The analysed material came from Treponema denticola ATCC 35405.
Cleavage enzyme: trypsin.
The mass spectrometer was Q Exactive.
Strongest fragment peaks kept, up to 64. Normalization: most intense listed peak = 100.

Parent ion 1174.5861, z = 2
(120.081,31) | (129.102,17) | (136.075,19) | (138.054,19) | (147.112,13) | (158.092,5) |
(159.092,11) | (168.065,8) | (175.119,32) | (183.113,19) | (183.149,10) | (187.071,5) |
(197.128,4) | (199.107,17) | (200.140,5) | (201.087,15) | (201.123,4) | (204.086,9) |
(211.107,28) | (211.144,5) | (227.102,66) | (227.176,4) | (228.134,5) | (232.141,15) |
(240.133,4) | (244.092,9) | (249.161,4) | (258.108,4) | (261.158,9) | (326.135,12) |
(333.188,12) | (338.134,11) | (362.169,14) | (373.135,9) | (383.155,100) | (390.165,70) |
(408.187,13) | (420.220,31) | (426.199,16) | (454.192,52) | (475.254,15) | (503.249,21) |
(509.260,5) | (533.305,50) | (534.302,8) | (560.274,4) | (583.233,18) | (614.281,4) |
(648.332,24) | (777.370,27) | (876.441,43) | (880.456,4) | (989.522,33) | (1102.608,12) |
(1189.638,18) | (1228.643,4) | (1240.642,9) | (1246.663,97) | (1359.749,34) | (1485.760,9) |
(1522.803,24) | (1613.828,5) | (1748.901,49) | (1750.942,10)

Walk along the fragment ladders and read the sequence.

The precursor sits at m/z 1174.5861 with charge 2+, so the neutral mass is 2347.158 Da.

From the C-terminus, the y series, with water plus one proton (19.018) as its origin:
y1 175.119: +156.101 = R
y2 232.141: +57.022 = G
y3 333.188: +101.047 = T
y4 420.220: +87.032 = S
y5 533.305: +113.085 = L/I
y6 648.332: +115.027 = D
y7 777.370: +129.038 = E
y8 876.441: +99.071 = V
y9 989.522: +113.081 = L/I
y10 1102.608: +113.086 = L/I
y11 1189.638: +87.030 = S
y12 1246.663: +57.025 = G
y13 1359.749: +113.086 = L/I
y14 1522.803: +163.054 = Y
y16 1748.901: +226.098 = a gap that fits E + P (order open)
Subtract the last y ion from the whole peptide (MH+): 599.26 = an unassigned stretch

That gives {599.26}{226.098}YLGSLLVEDLSTGR; these steps do not settle the rest. Any L could be I.

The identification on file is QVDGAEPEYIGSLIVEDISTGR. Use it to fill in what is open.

- QVDGAE: calculated 599.255, observed 599.26
- PE: calculated 226.095, observed 226.098
The whole peptide comes to 2347.154 Da, against 2347.158 measured.

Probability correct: 99%
Peaks accounted for: 136.075 = imm Y, 158.092 = y1-NH3, 175.119 = y1, 183.113 = internal SL-H2O, 199.107 = internal EP-CO, 200.140 = a2, 201.087 = internal AE, 201.123 = internal SL, 211.107 = b2-NH3, 227.102 = internal EP, 227.176 = internal LI, 228.134 = b2, 232.141 = y2, 244.092 = internal DGA, 258.108 = internal GAE, 326.135 = b3-NH3, 333.188 = y3, 373.135 = internal DGAE, 383.155 = b4-NH3, 390.165 = internal PEY, 420.220 = y4, 454.192 = b5-NH3, 503.249 = internal PEYI, 533.305 = y5, 560.274 = internal PEYIG, 583.233 = b6-NH3, 648.332 = y6, 777.370 = y7, 876.441 = y8, 989.522 = y9, 1102.608 = y10, 1189.638 = y11, 1228.643 = y12-H2O, 1246.663 = y12, 1359.749 = y13, 1522.803 = y14, 1748.901 = y16